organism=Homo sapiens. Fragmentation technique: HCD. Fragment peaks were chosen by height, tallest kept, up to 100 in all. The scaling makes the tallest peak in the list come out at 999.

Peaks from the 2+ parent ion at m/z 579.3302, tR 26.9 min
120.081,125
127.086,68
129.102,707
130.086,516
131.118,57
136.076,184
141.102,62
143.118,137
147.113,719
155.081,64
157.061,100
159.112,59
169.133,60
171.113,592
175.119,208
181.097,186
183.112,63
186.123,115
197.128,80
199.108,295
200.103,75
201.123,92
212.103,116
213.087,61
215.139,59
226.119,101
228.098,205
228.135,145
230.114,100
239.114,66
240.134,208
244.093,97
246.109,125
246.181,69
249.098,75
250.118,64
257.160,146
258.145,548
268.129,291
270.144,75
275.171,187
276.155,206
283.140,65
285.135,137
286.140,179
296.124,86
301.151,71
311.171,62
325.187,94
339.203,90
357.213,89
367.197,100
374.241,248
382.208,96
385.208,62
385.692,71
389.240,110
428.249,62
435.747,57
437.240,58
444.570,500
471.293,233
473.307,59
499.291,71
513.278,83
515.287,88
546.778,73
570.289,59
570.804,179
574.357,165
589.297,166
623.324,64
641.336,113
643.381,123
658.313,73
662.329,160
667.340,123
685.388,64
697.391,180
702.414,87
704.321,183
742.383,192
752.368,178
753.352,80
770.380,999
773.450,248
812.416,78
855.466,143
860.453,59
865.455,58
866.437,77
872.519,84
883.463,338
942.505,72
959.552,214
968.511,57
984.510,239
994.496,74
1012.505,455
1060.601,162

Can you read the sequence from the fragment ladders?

The precursor sits at m/z 579.3302 with charge 2+, so the neutral mass is 1156.646 Da.

Reading from the C-terminal end, the y series starts at water plus a proton (19.018):
y1 147.113: +128.095 = K
y2 275.171: +128.058 = Q
y3 374.241: +99.070 = V
y4 473.307: +99.066 = V
y5 574.357: +101.050 = T
y6 702.414: +128.057 = Q
y7 773.450: +71.036 = A
y8 872.519: +99.069 = V
y9 959.552: +87.033 = S
y10 1060.601: +101.049 = T
Step from the last y ion to MH+: 97.05 = P

b series, N-terminal residue first, counted from a proton (1.007):
b2 199.108: +198.101 = possibly P + T (order not shown)
b3 286.140: +87.032 = S
b4 385.208: +99.068 = V

Peptide: PTSVAQTVVQK | calculated mass: 1156.645 Da.

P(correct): 0.99
Marked peaks: 147.11 y1; 275.17 y2; 374.24 y3; 473.31 y4; 574.36 y5; 702.41 y6; 773.45 y7; 872.52 y8; 959.55 y9; 1060.60 y10; 199.11 b2; 286.14 b3; 385.21 b4; 129.10 y1-18; 130.09 y1-17; 257.16 y2-18; 357.21 y3-17; 685.39 y6-17; 428.25 y8-17(2+); 181.10 b2-18; 268.13 b3-18; 367.20 b4-18; 667.34 b7-18; 171.11 a2; 258.15 a3; 283.14 int AQT-18; 301.15 int AQT